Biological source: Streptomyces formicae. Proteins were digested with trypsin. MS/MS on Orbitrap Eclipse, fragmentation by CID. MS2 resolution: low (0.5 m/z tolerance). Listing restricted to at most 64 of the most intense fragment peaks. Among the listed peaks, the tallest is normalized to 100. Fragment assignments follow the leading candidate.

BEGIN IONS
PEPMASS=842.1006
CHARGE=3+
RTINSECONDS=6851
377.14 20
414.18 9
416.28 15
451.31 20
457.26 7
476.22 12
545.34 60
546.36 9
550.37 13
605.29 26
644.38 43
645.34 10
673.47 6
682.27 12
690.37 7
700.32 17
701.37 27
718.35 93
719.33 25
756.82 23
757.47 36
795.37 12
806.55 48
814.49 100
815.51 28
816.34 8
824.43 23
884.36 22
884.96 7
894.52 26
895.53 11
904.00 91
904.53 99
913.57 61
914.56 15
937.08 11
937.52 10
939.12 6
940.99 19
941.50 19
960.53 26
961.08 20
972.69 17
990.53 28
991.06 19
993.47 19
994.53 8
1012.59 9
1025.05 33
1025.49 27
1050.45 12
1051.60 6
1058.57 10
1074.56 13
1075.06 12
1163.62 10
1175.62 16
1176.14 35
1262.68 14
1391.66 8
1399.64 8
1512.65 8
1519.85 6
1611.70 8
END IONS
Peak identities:
m/z 377.14: b3+
m/z 416.28: y3+
m/z 457.26: y8++
m/z 476.22: b4+
m/z 545.34: y4+
m/z 546.36: y4+ M+1
m/z 605.29: b5+
m/z 644.38: y5+
m/z 645.34: y5+ M+1
m/z 690.37: a6+
m/z 700.32: b12++ or b6-H2O+
m/z 701.37: b6-NH3+
m/z 718.35: b6+
m/z 719.33: b6+ M+1
m/z 756.82: b13++
m/z 757.47: y6+
m/z 806.55: b14++
m/z 814.49: y7+
m/z 884.36: b16++
m/z 904.00: y16++
m/z 913.57: y8+
m/z 914.56: y8+ M+1
m/z 940.99: b17++
m/z 960.53: y17++
m/z 990.53: b18++
m/z 1012.59: y9+
m/z 1025.05: y18++
m/z 1058.57: b9+
m/z 1074.56: y19++
m/z 1175.62: b21++
m/z 1399.64: b12+
m/z 1512.65: b13+
m/z 1611.70: b14+
Suggested sequence: NDFVELPENPEDLVVGLVEQLR - very high, 99%
Chemical formula: C112H178N28O38
Explained intensity: 64%
Backbone bonds with an ion: 14 of 21